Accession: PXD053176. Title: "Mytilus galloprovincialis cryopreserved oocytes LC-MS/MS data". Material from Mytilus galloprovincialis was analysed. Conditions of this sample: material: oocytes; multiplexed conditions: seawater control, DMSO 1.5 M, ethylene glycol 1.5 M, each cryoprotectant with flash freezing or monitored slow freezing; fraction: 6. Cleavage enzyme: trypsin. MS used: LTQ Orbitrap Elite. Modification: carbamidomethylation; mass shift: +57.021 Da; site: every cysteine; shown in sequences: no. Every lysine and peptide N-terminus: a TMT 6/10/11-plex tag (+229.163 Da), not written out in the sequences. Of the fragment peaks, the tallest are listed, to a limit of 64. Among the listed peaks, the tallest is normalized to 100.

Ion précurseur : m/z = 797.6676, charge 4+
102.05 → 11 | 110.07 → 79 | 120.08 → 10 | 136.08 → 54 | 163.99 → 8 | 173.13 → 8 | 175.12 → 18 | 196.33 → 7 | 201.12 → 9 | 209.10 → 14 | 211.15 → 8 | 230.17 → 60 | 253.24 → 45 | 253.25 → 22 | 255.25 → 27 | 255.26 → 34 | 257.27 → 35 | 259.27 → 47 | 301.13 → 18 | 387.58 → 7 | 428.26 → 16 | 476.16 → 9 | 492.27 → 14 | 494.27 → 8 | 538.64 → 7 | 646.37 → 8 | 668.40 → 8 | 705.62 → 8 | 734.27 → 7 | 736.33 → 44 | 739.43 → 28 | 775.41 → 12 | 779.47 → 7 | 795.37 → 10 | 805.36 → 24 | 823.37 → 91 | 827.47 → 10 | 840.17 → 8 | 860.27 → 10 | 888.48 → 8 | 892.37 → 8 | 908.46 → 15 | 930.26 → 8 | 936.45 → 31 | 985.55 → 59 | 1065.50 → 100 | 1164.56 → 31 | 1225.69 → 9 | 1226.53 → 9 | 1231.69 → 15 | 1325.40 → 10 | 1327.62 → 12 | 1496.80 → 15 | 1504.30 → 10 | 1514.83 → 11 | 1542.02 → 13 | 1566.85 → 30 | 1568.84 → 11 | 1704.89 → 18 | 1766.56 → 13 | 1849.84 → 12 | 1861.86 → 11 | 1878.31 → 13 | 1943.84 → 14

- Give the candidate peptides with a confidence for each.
  FDEDSIEVYHAFYKPLEFAPVGR (firm, 99%)

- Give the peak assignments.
  b7 at 1065.50; b5 at 823.37; imm(H) at 110.07; whole tag at 230.17; y9 at 985.55; imm(Y) at 136.08; b4 at 736.33; b6 at 936.45; b8 at 1164.56; internal-AFYK at 739.43; b5-H2O at 805.36; y1 at 175.12; internal-YH at 301.13; y4 at 428.26; a6 at 908.46; internal-HA at 209.10; b2 at 492.27; b9 at 1327.62; y7 at 775.41; imm(E) at 102.05; imm(F) at 120.08; a5 at 795.37; internal-SI at 201.12; internal-FYK at 668.40; y6 at 646.37; y8 at 888.48; internal-SI-CO at 173.13; internal-PL at 211.15

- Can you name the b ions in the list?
  b2, b4, b5, b6, b7, b8 and b9.

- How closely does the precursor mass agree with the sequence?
  Compared with the calculated m/z (797.6681), the error amounts to -0.6 ppm.

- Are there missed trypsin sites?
  No missed cleavages.

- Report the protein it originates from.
  thioredoxin-disulfide reductase (NADPH) (MGAL_10B034914, A0A8B6FNI6), residues 385 to 407.